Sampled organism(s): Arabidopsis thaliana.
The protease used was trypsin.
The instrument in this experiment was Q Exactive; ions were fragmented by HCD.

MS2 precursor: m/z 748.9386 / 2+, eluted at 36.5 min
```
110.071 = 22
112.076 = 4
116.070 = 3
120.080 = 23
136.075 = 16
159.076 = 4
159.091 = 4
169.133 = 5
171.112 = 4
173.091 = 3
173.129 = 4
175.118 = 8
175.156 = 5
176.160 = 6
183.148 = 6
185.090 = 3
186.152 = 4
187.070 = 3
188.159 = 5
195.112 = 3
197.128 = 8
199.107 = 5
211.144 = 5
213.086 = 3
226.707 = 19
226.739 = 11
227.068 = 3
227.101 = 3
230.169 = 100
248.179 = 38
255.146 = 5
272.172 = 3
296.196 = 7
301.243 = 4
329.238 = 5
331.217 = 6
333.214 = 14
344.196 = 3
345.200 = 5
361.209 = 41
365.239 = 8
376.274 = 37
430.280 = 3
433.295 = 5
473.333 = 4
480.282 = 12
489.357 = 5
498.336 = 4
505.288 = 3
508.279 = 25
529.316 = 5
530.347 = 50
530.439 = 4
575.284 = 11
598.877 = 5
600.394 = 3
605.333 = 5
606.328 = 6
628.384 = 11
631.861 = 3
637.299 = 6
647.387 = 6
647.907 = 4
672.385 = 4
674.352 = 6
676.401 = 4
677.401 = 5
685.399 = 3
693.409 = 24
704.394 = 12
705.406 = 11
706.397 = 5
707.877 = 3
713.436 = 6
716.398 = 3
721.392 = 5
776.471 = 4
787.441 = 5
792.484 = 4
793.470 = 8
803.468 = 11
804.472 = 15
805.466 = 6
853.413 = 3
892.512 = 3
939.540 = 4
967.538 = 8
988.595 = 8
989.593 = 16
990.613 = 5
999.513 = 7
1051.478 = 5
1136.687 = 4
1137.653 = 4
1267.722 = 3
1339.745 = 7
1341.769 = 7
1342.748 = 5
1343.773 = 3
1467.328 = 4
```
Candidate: [+229.1629]-VTSTSVLM[+15.9949]GK[+229.1629], probability 90%
Calculated monoisotopic mass: 1495.8686 Da; Error: -3.9 ppm; Bond coverage: 6 of 9; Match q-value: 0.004; Observed mass: 1495.863 Da; Order not shown by the fragments: S3-S5, L7-M8
Fragment ions: 230.169 [intact tag], 301.243 [a1+], 329.238 [b1+], 376.274 [y1+], 430.280 [b2+], 433.295 [y2+], 676.401 [y4-NH3+], 677.401 [a5+], 693.409 [y4+], 705.406 [b5+], 776.471 [a6+], 792.484 [y5+], 804.472 [b6+], 805.466 [b6+ iso1]
Another precursor seems to contribute: [+229.1629]-MFPVVYPGK[+229.1629], 2+, precursor 748.44. Ions: 508.279 [b2+], 530.347 [y3+], 605.333 [b3+], 704.394 [b4+], 803.468 [b5+], 988.595 [y7+]